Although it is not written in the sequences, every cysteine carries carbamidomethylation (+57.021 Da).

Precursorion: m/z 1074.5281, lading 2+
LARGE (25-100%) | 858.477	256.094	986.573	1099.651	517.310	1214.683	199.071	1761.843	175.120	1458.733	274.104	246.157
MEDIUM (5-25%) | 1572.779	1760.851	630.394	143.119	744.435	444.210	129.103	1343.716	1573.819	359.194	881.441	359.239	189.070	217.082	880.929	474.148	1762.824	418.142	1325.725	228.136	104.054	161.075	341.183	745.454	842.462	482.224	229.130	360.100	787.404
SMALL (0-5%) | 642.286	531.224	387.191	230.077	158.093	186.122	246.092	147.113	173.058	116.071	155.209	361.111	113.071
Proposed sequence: DTGIGMNDEDIKNNLGTIAR selected as M+1 [highly likely, 90%]
Modifications: none
Calculated monoisotopic mass: 2146.0324 Da
Intensity explained: 86%
Bonds covered: 17 of 19
Observed mass: 2147.042 Da (M+1 peak)
Peak labels: y8 at 858.477, b3-H2O at 256.094, y9 at 986.573, y10 at 1099.651, y5 at 517.310, y11 at 1214.683, b2-H2O at 199.071, y16 iso1 at 1761.843, y1 at 175.120, y13 at 1458.733, b3 at 274.104, y2 at 246.157, y14 at 1572.779, y16 at 1760.851, y6 at 630.394, y7 at 744.435, b5 at 444.210, y12 at 1343.716, a4 at 359.194, y3 at 359.239, GM internal at 189.070, b2 at 217.082, y16^2 at 880.929, NDED internal at 474.148, y12-H2O at 1325.725, NL internal at 228.136, imm. M at 104.054, GM-CO internal at 161.075, y2-NH3 at 229.130, DED internal at 360.100, b4 at 387.191, ND internal at 230.077, y1-NH3 at 158.093, MN internal at 246.092

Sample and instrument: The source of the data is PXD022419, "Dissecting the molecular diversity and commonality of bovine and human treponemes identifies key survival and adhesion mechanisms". Conditions of this sample: material: cell pellet. Protease used: trypsin. The instrument was Q Exactive.